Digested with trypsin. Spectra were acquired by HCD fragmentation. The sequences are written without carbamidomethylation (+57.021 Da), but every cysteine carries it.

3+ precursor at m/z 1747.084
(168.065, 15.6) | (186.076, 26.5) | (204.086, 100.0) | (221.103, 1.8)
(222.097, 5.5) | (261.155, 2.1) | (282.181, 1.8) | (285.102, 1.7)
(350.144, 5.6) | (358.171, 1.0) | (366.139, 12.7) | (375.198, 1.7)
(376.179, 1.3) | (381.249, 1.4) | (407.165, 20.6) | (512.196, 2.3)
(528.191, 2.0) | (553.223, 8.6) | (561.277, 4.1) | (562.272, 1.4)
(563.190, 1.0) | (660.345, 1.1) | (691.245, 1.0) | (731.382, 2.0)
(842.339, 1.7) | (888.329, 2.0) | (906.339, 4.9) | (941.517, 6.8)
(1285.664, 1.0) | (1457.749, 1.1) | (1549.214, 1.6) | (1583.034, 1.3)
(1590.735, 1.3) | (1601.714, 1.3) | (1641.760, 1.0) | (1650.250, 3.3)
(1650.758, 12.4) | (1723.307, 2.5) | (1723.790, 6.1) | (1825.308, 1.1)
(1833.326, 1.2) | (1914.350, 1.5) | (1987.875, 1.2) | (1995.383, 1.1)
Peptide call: no peptide assigned